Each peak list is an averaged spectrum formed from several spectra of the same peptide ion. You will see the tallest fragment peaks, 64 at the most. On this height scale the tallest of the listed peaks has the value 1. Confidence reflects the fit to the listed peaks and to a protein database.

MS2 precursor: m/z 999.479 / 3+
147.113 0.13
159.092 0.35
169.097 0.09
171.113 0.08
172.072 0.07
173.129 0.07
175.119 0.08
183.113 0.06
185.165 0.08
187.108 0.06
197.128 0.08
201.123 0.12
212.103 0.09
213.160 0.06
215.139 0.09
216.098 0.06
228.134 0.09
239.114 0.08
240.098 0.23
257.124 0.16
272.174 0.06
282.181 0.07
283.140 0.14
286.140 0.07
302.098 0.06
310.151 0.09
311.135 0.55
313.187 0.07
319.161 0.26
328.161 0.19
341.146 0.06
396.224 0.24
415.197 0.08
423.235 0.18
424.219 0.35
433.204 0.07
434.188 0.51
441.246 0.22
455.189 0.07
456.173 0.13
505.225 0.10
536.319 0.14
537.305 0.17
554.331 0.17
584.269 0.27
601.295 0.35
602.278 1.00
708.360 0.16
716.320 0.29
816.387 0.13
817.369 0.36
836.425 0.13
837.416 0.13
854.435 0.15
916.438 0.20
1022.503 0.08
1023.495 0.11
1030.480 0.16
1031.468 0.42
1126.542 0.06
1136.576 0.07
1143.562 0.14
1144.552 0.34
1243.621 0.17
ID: QQALINGEWLDANNGEVIDVTNPAN(+0.98)GDK (0.98)
Modified residues: deamidation on N25
Calculated mass: 2995.4159 Da
What each peak is:
147.113 0.13 (y1)
159.092 0.35 (imm W)
169.097 0.09 (int(PA))
171.113 0.08 (unassigned)
172.072 0.07 (int(NG))
173.129 0.07 (int(VT-28))
175.119 0.08 (unassigned)
183.113 0.06 (int(VT-18))
185.165 0.08 (int(VI-28))
187.108 0.06 (unassigned)
197.128 0.08 (unassigned)
201.123 0.12 (int(VT))
212.103 0.09 (int(NP))
213.160 0.06 (int(VI))
215.139 0.09 (unassigned)
216.098 0.06 (int(TN))
228.134 0.09 (int(IN))
239.114 0.08 (b2-18)
240.098 0.23 (b2-17)
257.124 0.16 (b2)
272.174 0.06 (unassigned)
282.181 0.07 (unassigned)
283.140 0.14 (int(NPA))
286.140 0.07 (int(GEV))
302.098 0.06 (unassigned)
310.151 0.09 (b3-18)
311.135 0.55 (b3-17)
313.187 0.07 (int(QAL))
319.161 0.26 (y3)
328.161 0.19 (b3)
341.146 0.06 (int(PAN(+0.98)G))
396.224 0.24 (unassigned)
415.197 0.08 (int(WLD))
423.235 0.18 (b4-18)
424.219 0.35 (b4-17)
433.204 0.07 (unassigned)
434.188 0.51 (y4)
441.246 0.22 (b4)
455.189 0.07 (unassigned)
456.173 0.13 (int(PAN(+0.98)GD))
505.225 0.10 (y5)
536.319 0.14 (b5-18)
537.305 0.17 (b5-17)
554.331 0.17 (b5)
584.269 0.27 (y6-18)
601.295 0.35 (unassigned)
602.278 1.00 (y6)
708.360 0.16 (unassigned)
716.320 0.29 (y7)
816.387 0.13 (unassigned)
817.369 0.36 (y8)
836.425 0.13 (b8-18)
837.416 0.13 (b8-17)
854.435 0.15 (b8)
916.438 0.20 (y9)
1022.503 0.08 (b9-18)
1023.495 0.11 (b9-17)
1030.480 0.16 (unassigned)
1031.468 0.42 (y10)
1126.542 0.06 (y11-18)
1136.576 0.07 (b10-17)
1143.562 0.14 (unassigned)
1144.552 0.34 (y11)
1243.621 0.17 (y12)

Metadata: The sample was prepared from Escherichia coli. Which fragmentation method? HCD.